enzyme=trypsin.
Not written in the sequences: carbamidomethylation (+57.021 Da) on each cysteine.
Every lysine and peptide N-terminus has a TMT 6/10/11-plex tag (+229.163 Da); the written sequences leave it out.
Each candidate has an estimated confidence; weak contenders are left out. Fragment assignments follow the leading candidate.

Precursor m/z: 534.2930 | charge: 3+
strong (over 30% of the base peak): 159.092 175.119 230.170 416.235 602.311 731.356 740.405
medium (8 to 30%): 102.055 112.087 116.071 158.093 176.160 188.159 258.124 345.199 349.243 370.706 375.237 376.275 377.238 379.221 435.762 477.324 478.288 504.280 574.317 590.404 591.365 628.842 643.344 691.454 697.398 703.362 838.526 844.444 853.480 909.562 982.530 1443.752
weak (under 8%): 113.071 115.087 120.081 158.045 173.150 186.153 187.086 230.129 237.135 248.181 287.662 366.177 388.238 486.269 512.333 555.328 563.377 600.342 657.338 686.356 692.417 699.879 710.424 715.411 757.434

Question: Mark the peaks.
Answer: 102.055 immonium E | 112.087 immonium R-NH3 | 158.093 y1-NH3 | 159.092 immonium W | 175.119 y1 | 230.129 AW-CO internal | 230.170 cleaved tag | 258.124 AW internal | 345.199 b1 | 370.706 y6-NH3(2+) | 375.237 y3 | 379.221 y6(2+) | 388.238 a2 | 416.235 b2 | 435.762 y7(2+) | 486.269 y4-H2O | 504.280 y4 | 574.317 a3 | 602.311 b3 | 628.842 y10(2+) | 643.344 y5-NH3 | 657.338 b9(2+) | 703.362 a4 | 731.356 b4 | 740.405 y6-NH3 | 757.434 y6 | 844.444 b5 | 853.480 y7-NH3 | 982.530 y8-NH3

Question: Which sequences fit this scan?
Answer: DAWEIPRESLR
ID confidence: high, 99%

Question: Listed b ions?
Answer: b1, b2, b3, b4, b5 and b9.

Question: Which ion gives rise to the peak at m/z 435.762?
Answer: Peak m/z 435.762 -> y7(2+): the last 7 residues (IPRESLR), charge 2+.

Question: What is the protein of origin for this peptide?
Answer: Tyrosine-protein kinase Yes (YES1, P07947), residues 268 to 278 (other genes whose proteins hold it: 1).